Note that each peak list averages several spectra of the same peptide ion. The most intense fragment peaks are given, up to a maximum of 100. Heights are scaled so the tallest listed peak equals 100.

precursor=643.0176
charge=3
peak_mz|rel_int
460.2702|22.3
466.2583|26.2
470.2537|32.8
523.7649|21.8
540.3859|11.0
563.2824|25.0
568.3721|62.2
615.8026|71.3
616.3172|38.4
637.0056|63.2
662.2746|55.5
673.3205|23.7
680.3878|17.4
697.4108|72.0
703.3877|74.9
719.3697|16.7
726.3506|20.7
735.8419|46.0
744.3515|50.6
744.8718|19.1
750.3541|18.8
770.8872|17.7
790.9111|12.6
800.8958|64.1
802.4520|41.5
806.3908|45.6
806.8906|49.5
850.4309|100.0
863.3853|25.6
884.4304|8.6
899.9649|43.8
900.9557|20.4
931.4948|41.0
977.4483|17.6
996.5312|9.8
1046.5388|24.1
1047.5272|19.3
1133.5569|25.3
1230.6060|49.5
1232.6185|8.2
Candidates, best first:
#1 KVVIQEPSDEVDKLAEK	0.99
Formula: C84H143N21O30 | Monoisotopic mass: 1926.0310 Da | Bond coverage: 13 of 16 | Residues the ladder does not order: D12-K13, A15-K17
Peak annotations:
460.27: y4
466.26: y8^2
470.25: internal-VIQE
523.76: y9^2
540.39: a5
563.28: b10^2
568.37: b5
615.80: y11^2
637.01: parent-18^3
680.39: b6-17
697.41: b6
703.39: y6
735.84: y13-17^2
744.35: y13^2
790.91: b14^2
800.90: y14^2
802.45: y7
850.43: y15^2
899.96: y16^2
931.49: y8
996.53: b9
1046.54: y9
1047.53: y9 iso1
1133.56: y10
1230.61: y11

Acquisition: Organism(s): Zea mays. Fragmented by CID.